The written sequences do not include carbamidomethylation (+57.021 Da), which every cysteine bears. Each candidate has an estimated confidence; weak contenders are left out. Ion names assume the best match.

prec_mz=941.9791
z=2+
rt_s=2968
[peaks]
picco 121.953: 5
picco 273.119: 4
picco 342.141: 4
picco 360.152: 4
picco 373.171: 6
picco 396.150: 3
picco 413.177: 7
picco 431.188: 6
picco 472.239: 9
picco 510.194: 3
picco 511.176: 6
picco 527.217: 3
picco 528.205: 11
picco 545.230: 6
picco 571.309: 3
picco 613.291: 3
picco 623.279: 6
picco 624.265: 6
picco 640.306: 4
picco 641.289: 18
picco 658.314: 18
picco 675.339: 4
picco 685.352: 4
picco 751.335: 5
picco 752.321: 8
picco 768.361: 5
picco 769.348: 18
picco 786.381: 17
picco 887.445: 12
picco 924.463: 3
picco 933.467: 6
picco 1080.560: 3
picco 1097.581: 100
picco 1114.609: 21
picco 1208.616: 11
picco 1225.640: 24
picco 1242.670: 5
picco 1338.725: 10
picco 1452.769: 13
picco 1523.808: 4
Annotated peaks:
m/z 373.171: y3 +N(-nh3)EK
m/z 472.239: y4 +V
m/z 571.309: y5 +V
m/z 685.352: y6 +N
m/z 887.445: y8 +TT
m/z 1097.581: y10 +PI
m/z 1225.640: y11 +Q
m/z 1338.725: y12 +L
m/z 1452.769: y13 +N
m/z 1523.808: y14 +A
m/z 273.119: b3 +SAN
m/z 360.152: b4 +S
m/z 431.188: b5 +A
m/z 545.230: b6 +N
m/z 658.314: b7 +L
m/z 1080.560: y10-NH3
m/z 1208.616: y11-NH3
m/z 342.141: b4-H2O
m/z 413.177: b5-H2O
m/z 527.217: b6-H2O
m/z 528.205: b6-NH3
m/z 640.306: b7-H2O
m/z 641.289: b7-NH3
m/z 768.361: b8-H2O
m/z 769.348: b8-NH3
m/z 933.467: precursor-NH3 2+
First choice: SANSANLQPITTNVVN(-nh3)EK
How sure: fair

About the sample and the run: The sample was prepared from Schizosaccharomyces pombe. Sample conditions: strain: h- cwf28-TAP::KanMX4; genotype: Cwf28 C-terminally TAP-tagged; material: tandem affinity purification eluate from cells; treatment: bait: Cwf28-TAP; medium: YE + 5S, 32 °C; extract: tandem affinity purification, tryptic digest. Digestion enzyme: trypsin. Mass spectrometer LTQ Orbitrap Elite, fragmentation HCD.